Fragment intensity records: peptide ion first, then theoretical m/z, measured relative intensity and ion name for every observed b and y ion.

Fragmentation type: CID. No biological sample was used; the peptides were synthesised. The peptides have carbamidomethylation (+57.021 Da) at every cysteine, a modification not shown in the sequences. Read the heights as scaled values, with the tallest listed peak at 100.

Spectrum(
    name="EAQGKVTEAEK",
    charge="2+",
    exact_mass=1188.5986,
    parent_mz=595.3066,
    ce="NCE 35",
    mz_array=[201.087,276.155,329.146,347.193,386.167,431.237,457.733,476.235,495.267,514.262,530.785,577.283,613.330,676.351,714.378,804.446,843.421,861.468,914.458,989.526,1043.500],
    intensity_array=[3,4,2,29,5,6,3,7,26,6,35,100,9,52,4,17,20,55,6,7,17],
    annotation=["b2","y2","b3","y3","b4","y8^2","b9^2","y4","y9^2","b5","y10^2","y5","b6","y6","b7","y7","b8","y8","b9","y9","b10"]
)

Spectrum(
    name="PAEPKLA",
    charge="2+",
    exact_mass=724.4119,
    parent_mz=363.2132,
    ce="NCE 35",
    mz_array=[169.097,203.139,262.147,298.140,314.687,318.689,331.234,395.193,428.287,523.287,557.329,628.366,636.372],
    intensity_array=[52,40,5,62,4,100,19,3,83,58,64,43,4],
    annotation=["b2","y2","b5^2","b3","y6^2","b6^2","y3","b4","y4","b5","y5","y6","b6"]
)

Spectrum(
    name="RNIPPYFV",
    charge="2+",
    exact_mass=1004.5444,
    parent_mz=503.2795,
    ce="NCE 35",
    mz_array=[265.155,371.206,384.235,444.740,481.288,525.271,622.324,741.404,888.473],
    intensity_array=[17,3,20,100,3,2,20,33,9],
    annotation=["y2","b6^2","b3","b7^2","b4","y4","y5","b6","b7"]
)

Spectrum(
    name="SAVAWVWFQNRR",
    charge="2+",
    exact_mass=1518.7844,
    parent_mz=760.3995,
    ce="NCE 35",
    mz_array=[258.145,329.182,331.220,445.263,453.738,503.272,515.261,573.322,596.312,614.330,631.831,673.344,681.365,716.883,720.390,800.409,906.469,947.477,1005.538,1075.536,1191.617,1262.654,1345.680],
    intensity_array=[100,50,11,17,17,39,89,22,100,78,56,22,44,67,39,33,56,17,39,22,11,6,94],
    annotation=["b3","b4","y2","y3","y6^2","y7^2","b5","y4","y8^2","b6","y9^2","b11^2","y10^2","y11^2","y5","b7","y6","b8","y7","b9","y8","y9","b11"]
)

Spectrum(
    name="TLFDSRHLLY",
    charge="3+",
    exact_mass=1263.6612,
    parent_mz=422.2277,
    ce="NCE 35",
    mz_array=[182.081,215.139,295.165,394.724,477.234,485.759,525.772,542.301,582.314],
    intensity_array=[2,8,1,17,3,2,100,10,7],
    annotation=["y1","b2","y2","y6^2","b4","b8^2","y8^2","b9^2","y9^2"]
)